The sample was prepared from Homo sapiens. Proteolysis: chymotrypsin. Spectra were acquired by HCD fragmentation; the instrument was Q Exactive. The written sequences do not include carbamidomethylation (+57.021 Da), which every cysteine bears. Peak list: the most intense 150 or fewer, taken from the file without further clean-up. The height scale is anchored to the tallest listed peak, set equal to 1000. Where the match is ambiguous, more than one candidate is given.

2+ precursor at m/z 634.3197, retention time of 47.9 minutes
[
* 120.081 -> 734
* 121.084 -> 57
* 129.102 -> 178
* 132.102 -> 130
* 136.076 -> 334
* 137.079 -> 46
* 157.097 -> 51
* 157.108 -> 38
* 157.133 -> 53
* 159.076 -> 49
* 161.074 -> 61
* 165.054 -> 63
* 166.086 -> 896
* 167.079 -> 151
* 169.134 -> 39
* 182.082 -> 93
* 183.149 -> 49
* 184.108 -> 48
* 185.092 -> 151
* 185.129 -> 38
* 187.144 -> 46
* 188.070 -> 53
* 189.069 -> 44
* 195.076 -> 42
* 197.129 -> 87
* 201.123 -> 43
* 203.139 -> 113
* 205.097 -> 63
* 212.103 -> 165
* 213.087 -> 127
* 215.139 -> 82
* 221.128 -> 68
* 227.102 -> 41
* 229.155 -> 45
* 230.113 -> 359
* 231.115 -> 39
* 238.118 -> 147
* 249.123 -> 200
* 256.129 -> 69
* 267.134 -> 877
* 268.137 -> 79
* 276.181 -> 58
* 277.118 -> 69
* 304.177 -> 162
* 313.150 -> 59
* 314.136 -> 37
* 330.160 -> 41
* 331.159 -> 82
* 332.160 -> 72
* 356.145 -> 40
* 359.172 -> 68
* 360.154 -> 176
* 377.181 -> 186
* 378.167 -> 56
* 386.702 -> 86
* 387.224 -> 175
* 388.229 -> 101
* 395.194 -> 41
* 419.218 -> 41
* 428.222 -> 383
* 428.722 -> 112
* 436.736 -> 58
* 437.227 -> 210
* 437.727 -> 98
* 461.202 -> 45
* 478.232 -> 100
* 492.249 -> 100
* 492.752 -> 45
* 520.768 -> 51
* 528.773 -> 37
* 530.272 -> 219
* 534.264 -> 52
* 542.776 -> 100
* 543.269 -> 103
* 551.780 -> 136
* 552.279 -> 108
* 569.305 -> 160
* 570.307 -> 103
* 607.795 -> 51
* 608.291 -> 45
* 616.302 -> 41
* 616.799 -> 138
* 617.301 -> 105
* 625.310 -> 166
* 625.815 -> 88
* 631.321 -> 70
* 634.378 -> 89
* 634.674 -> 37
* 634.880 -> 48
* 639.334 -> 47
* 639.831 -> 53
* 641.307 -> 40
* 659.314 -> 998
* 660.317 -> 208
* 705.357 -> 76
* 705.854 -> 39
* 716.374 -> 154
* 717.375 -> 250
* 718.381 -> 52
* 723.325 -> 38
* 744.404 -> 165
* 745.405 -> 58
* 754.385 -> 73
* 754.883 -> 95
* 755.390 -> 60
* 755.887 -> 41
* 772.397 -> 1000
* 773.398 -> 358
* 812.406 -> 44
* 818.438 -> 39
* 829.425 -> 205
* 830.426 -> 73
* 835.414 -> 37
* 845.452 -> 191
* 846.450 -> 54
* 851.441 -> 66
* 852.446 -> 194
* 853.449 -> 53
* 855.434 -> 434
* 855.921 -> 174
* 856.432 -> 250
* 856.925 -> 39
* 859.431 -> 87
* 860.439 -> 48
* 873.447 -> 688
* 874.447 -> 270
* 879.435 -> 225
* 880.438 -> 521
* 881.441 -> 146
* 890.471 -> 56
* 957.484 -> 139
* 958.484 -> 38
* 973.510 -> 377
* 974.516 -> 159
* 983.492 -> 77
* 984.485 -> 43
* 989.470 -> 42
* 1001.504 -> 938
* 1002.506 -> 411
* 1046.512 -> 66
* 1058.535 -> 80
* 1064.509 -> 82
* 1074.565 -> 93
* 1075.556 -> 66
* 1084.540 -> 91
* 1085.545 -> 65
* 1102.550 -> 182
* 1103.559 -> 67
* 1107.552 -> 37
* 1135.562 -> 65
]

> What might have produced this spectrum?
1) RFPEELTQTF	99%

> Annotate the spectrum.
120.08 Imm-F
121.08 Imm-F M+1
166.09 y1
187.14 internal LT-CO
197.13 internal LT-H2O
212.10 internal TQ-H2O
215.14 internal LT
227.10 internal PE
230.11 internal TQ
231.12 internal TQ M+1
249.12 y2-H2O
267.13 y2
268.14 y2 M+1
276.18 a2
304.18 b2
313.15 internal TQT-H2O
330.16 b5^2+
331.16 internal TQT
356.15 internal PEE
377.18 y3-H2O
378.17 y3-NH3
386.70 b6^2+
395.19 y3
428.22 b7-H2O^2+
428.72 b7-H2O^2+ M+1
437.23 b7^2+
437.73 b7^2+ M+1
478.23 y4-H2O
492.25 b8-H2O^2+
492.75 b8-H2O^2+ M+1
530.27 b4
542.78 b9-H2O^2+
543.27 b9-NH3^2+
551.78 b9^2+
552.28 b9^2+ M+1
625.31 parent-H2O^2+
625.82 parent-H2O^2+ M+1
631.32 a5
641.31 b5-H2O
659.31 b5
660.32 b5 M+1
744.40 a6
745.41 a6 M+1
754.39 b6-H2O
755.39 b6-H2O M+1
772.40 b6
773.40 b6 M+1
845.45 a7
846.45 a7 M+1
855.43 b7-H2O
856.43 b7-H2O M+1
873.45 b7
874.45 b7 M+1
973.51 a8
974.52 a8 M+1
983.49 b8-H2O
1001.50 b8
1002.51 b8 M+1
1084.54 b9-H2O
1085.55 b9-H2O M+1
1102.55 b9
1103.56 b9 M+1

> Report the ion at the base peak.
The m/z 772.397 peak is b6, meaning the first 6 residues (RFPEEL), charge 1+.